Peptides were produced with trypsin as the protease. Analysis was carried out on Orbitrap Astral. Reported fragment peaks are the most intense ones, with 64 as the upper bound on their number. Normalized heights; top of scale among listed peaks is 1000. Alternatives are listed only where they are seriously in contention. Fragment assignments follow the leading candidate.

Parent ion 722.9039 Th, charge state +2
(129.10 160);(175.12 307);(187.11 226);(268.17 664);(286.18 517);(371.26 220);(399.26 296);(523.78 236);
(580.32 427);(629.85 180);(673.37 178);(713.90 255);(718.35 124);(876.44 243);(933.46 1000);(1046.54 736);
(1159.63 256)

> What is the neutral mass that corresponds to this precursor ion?
Subtract 1.00728 from the m/z and multiply the result by 2: 1443.793 Da.

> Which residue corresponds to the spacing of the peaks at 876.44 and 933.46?
Gap: 57.02 | Match: glycine (G) | Residue mass: 57.02

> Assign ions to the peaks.
175.12 [y1 +R], 876.44 [y7], 933.46 [y8 +G], 1046.54 [y9 +L], 523.78 [y9 2+], 1159.63 [y10 +I], 580.32 [y10 2+], 629.85 [y11 2+ +V], 673.37 [y12 2+ +S], 187.11 [b2 +VS], 286.18 [b3 +V], 399.26 [b4 +I], 268.17 [b3-H2O], 371.26 [a4], 713.90 [parent-H2O 2+]

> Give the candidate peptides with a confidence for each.
1. VSVILGSKEEVER (confidence 99%)

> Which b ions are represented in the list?
b2, b3 and b4.

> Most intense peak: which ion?
The peak at m/z 933.46 is y8: the last 8 residues (GSKEEVER), charge 1+.